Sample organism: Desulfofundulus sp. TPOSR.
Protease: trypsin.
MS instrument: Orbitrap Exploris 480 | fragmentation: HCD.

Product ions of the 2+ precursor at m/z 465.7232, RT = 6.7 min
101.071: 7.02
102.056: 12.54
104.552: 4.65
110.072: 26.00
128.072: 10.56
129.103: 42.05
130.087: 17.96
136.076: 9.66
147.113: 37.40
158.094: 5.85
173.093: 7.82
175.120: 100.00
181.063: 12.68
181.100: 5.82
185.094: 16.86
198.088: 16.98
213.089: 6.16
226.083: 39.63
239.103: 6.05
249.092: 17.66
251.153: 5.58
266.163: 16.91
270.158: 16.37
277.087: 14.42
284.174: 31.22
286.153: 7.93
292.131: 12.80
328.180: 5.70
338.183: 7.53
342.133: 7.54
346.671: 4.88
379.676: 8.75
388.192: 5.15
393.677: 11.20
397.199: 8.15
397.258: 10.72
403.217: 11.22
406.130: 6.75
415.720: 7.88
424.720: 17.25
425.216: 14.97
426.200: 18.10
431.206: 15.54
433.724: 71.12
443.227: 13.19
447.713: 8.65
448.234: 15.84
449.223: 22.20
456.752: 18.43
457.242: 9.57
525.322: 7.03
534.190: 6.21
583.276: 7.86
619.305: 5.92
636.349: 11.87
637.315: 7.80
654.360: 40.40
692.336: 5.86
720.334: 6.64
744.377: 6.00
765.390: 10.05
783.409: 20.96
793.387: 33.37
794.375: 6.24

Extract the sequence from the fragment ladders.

The precursor appears at m/z 465.7232 with charge 2+; its neutral mass is 929.432 Da.

With water plus a proton (19.018) as the starting point, the y ladder from the C-terminus reads:
y1 147.113: +128.095 = K
y2 284.174: +137.061 = H
y3 397.258: +113.084 = L/I
y4 525.322: +128.064 = Q
y5 654.360: +129.038 = E
y6 783.409: +129.049 = E
MH+ - last y ion: 147.03 = M(+15.99)

b series, N-terminal end first, starting from the mass of a proton (1.007):
b2 277.087: +276.080 = a gap (could be E + M(+15.99), in either order)
b3 406.130: +129.043 = E
b4 534.190: +128.060 = Q
Interval from the last b ion to the full peptide (MH+ less H2O): 378.24 = an unread stretch

We match the spectrum to M(ox)EEQLHK, calculated mass 929.428 Da. Note that the steps do not separate L from I.

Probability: 99%
Peak assignments: 433.724 -> precursor-CH4SO++; 129.103 -> y1-H2O+; 654.360 -> y5+; 147.113 -> y1+; 284.174 -> y2+; 110.072 -> H immonium; 783.409 -> y6+; 130.087 -> y1-NH3+; 249.092 -> a2+; 266.163 -> y2-H2O+; 277.087 -> b2+; 102.056 -> E immonium; 636.349 -> y5-H2O+; 397.258 -> y3+; 765.390 -> y6-H2O+; 583.276 -> b5-CH4SO+; 342.133 -> b3-CH4SO+; 525.322 -> y4+; 101.071 -> Q immonium; 406.130 -> b3+; 720.334 -> b6-CH4SO+; 534.190 -> b4+; 213.089 -> b2-CH4SO+